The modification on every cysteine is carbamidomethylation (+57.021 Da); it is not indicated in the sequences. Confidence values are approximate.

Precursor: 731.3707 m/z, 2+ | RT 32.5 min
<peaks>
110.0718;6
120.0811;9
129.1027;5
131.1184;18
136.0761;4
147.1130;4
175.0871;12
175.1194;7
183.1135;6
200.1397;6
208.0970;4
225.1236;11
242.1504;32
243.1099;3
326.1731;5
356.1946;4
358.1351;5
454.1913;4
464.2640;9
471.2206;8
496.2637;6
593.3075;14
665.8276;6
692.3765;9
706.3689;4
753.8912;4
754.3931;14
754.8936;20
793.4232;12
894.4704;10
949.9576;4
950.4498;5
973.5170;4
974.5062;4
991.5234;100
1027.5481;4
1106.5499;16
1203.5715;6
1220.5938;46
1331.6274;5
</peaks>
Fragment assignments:
175.1194  y1
894.4704  y8
991.5234  y9
496.2637  y9++
1106.5499  y10
1220.5938  y11
242.1504  b2
356.1946  b3
471.2206  b4
973.5170  y9-H2O
1203.5715  y11-NH3
1331.6274  y12-NH3
665.8276  y12-H2O++
225.1236  b2-NH3
454.1913  b4-NH3
243.1099  internal-QN
358.1351  internal-QND
120.0811  imm F
Peptide call: LQNDPATVE[+14.0157]SFAR (35%)

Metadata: Digestion of the proteins employed trypsin. The instrument in this experiment was Orbitrap Fusion Lumos; ions were fragmented by HCD.